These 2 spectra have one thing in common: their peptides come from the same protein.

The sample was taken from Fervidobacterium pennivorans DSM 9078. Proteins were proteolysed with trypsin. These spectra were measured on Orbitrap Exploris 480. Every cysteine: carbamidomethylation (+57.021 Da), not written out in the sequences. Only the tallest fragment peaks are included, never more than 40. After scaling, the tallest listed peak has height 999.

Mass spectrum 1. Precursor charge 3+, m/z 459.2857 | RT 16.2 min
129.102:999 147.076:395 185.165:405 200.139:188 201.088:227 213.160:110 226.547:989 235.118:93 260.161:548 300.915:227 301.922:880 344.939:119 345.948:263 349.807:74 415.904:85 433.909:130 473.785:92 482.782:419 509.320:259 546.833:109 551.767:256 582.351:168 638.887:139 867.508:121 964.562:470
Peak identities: y4 (509.320) | y8 (867.508) | y9 +P (964.562) | y9++ (482.782) | y10++ +K (546.833) | y11++ +A (582.351) | y12++ +L (638.887) | b2 +VL (213.160) | y1-H2O (129.102) | b10-H2O++ (473.785) | a2 (185.165)
Call: VLAKPGSITPHKK
Certainty: secure, 99%
Lower-ranked matches: none in contention

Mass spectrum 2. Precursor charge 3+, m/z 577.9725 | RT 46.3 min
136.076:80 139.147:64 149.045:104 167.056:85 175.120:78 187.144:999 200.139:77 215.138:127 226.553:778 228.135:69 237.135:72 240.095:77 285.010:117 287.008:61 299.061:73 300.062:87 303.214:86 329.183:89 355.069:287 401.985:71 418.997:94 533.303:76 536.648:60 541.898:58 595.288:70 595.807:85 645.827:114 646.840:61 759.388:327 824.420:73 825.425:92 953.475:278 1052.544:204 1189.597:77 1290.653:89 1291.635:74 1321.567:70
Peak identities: y1 +R (175.120) | y2 +K (303.214) | y4 +TE (533.303) | y6 +YQ (824.420) | y7 +E (953.475) | y8 +V (1052.544) | y9 +H (1189.597) | y10 +T (1290.653) | y10++ (645.827) | y12++ +NI (759.388) | b2 +TI (215.138) | b3 +N (329.183) | a2 (187.144) | int IN-CO (200.139) | int IN (228.135) | int HV (237.135) | immonium Y (136.076)
Call: TINITHVEYQTEKR
Certainty: secure, 99%
Lower-ranked matches: none in contention

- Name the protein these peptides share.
  Elongation factor Tu (tuf, H9UD99).

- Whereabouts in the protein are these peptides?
  TINITHVEYQTEKR (62-75), VLAKPGSITPHKK (296-308).

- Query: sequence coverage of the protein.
  The covered part amounts to 27 of 399 residues (7%).